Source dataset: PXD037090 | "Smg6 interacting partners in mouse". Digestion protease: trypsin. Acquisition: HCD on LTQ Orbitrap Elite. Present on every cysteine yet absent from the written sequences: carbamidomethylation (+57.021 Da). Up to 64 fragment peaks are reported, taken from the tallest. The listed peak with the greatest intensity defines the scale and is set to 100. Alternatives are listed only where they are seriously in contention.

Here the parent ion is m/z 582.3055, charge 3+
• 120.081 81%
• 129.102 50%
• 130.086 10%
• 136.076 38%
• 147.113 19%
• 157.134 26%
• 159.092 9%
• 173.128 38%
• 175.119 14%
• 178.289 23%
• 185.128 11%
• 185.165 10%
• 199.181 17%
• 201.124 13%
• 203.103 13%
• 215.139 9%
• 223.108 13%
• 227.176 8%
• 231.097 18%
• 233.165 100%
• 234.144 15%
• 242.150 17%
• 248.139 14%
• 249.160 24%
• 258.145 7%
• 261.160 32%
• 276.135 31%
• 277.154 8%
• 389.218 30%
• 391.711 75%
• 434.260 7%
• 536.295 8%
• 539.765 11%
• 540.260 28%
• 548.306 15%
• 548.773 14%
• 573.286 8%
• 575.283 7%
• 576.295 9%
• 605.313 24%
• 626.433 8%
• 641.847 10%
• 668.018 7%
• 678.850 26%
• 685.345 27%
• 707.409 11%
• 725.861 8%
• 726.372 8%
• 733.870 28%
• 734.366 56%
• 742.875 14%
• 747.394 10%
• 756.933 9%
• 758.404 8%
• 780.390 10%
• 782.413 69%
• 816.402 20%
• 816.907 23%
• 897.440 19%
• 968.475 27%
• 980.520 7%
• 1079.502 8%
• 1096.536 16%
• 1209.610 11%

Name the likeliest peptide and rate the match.
- LFQFLQADPHNSLSK, confident, 99%

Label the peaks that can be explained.
- F immonium, 120.081
- y(1)-H2O, 129.102
- y(1)-NH3, 130.086
- y(1), 147.113
- internal-SL-CO, 173.128
- internal-SL, 201.124
- a(2), 233.165
- y(2), 234.144
- internal-LQ, 242.150
- internal-FQ-CO, 248.139
- b(2), 261.160
- internal-FQ, 276.135
- b(3), 389.218
- y(7)++, 391.711
- y(4), 434.260
- b(4), 536.295
- y(10)-H2O++, 539.765
- y(10)-NH3++, 540.260
- y(5), 548.306
- y(10)++, 548.773
- precursor-H2O+++, 576.295
- y(11)++, 605.313
- y(12)++, 678.850
- y(13)-H2O++, 733.870
- y(13)-NH3++, 734.366
- y(13)++, 742.875
- y(7), 782.413
- y(14)++, 816.402
- y(14)++ M+1, 816.907
- y(8), 897.440
- y(9), 968.475
- y(10)-NH3, 1079.502
- y(10), 1096.536
- y(11), 1209.610

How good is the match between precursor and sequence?
Since the calculated m/z is 582.3054, the error works out to +0.1 ppm.